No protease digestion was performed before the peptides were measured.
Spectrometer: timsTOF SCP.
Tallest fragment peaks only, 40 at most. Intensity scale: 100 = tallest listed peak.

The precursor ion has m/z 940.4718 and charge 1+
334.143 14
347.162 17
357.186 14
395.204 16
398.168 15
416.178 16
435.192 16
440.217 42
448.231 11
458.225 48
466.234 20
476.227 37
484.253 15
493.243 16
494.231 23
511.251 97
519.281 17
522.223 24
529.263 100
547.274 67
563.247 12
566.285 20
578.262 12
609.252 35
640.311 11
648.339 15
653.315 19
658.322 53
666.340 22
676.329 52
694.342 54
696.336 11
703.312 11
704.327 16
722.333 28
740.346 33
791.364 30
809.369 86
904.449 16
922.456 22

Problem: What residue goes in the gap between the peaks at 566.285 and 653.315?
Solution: That is a gap of 87.030, so it matches serine (S) (residue mass 87.032).

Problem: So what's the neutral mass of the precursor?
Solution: 939.465 Da, obtained as 1 × (m/z − 1.00728).

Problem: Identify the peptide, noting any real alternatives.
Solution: SISSTAFDI, 0.99

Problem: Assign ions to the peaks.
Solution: 529.263 [b6-H2O] | 809.369 [b8] | 547.274 [b6] | 694.342 [b7] | 676.329 [b7-H2O] | 458.225 [b5-H2O] | 740.346 [y7] | 791.364 [b8-H2O] | 722.333 [y7-H2O] | 922.456 [prec-H2O] | 666.340 [a7] | 566.285 [y5] | 653.315 [y6] | 347.162 [internal SSTA] | 519.281 [a6] | 435.192 [internal TAFD] | 334.143 [internal AFD]

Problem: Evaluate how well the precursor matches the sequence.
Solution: We calculate m/z 940.4622, so the error is +10.2 ppm.

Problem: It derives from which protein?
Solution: Clustered mitochondria protein homolog (CLUH, O75153), residues 707 to 715.